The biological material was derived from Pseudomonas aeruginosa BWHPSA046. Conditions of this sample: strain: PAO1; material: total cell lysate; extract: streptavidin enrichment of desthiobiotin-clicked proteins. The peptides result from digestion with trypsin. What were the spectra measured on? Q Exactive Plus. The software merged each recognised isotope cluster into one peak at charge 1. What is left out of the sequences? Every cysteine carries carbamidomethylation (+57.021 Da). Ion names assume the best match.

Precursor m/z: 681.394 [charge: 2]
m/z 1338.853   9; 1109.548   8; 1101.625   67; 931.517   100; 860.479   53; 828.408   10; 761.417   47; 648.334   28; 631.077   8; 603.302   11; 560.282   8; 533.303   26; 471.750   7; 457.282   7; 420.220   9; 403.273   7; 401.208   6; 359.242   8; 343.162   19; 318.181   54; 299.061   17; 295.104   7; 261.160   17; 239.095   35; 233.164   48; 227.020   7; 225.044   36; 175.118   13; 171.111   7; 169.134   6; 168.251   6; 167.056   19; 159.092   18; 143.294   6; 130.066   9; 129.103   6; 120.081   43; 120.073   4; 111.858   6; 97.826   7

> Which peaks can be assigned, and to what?
- y1 +R, 175.118
- y4 +TSG, 420.220
- y5 +I, 533.303
- y6 +D, 648.334
- y7 +L, 761.417
- y8 +V, 860.479
- y9 +A, 931.517
- y11 +GL, 1101.625
- b2 +LF, 261.160
- b3 +G, 318.181
- a2, 233.164
- int(GL), 171.111
- imm F, 120.081

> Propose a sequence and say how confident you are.
LFGLAVLDITSGR (99%)